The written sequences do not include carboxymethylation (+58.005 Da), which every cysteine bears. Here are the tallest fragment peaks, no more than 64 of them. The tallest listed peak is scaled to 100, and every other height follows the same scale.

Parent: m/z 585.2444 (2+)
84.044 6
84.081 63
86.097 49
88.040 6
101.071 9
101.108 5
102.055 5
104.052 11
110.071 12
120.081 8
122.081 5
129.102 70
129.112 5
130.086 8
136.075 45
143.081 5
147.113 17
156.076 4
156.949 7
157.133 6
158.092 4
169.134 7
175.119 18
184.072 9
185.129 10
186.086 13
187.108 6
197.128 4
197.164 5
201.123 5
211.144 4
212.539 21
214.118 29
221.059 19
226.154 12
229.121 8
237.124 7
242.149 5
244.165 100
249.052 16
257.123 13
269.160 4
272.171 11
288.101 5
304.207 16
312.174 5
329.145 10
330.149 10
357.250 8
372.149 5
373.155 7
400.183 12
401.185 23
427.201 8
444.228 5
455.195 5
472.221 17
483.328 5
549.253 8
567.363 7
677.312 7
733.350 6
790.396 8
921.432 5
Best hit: SCMLQADSEK (confidence 0.99)
Mods: only the fixed ones
Precursor error: +0.2 ppm
Bond coverage: 5 of 9
Residues whose order the peaks leave open: S1-C2, A6-E9
Matched peaks: imm E-H2O at 84.044; imm K-NH3 at 84.081; imm L/I at 86.097; imm D at 88.040; imm Q at 101.071; imm K at 101.108; imm E at 102.055; imm M at 104.052; y1-H2O at 129.102; y1-NH3 at 130.086; y1 at 147.113; a2 at 221.059; b2 at 249.052; y6-H2O++ at 330.149; y5 at 549.253; y6 at 677.312; y7 at 790.396; y8 at 921.432

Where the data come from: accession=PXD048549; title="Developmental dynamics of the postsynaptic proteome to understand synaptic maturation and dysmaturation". The study's record names Callithrix jacchus and Mus musculus. Conditions of this sample: health: normal; time: adult; extract: postsynaptic density fraction. The peptides result from digestion with trypsin. Spectra from Q Exactive HF-X, fragmentation method HCD.